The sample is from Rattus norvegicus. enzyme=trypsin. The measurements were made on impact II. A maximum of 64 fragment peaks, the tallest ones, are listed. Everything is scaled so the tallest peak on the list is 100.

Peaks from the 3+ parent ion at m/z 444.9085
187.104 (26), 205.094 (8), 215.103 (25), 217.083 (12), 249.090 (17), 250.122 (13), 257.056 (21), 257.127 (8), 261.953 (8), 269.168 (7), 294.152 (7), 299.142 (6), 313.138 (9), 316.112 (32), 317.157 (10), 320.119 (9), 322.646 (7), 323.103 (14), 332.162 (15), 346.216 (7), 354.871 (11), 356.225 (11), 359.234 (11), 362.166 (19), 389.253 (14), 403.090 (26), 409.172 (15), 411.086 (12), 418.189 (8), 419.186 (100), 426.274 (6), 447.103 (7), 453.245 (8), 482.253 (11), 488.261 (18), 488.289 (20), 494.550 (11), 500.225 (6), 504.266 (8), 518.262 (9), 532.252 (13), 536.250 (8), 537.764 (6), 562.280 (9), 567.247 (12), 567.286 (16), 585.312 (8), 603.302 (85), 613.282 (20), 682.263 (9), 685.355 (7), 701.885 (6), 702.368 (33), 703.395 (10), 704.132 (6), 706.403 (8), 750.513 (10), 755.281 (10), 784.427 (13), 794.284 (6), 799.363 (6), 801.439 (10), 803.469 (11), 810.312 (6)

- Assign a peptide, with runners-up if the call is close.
  1. DVFGIVVDEAIR	high, 99%

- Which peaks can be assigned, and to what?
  {"y3 +AIR": 359.234, "y5 +DE": 603.302, "y6 +V": 702.368, "y7 +V": 801.439, "b2 +DV": 215.103, "b3 +F": 362.166, "b4 +G": 419.186, "y6-NH3": 685.355, "y7-NH3": 784.427, "a2": 187.104, "internal DEA": 316.112}

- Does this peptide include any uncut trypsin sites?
  No site was missed.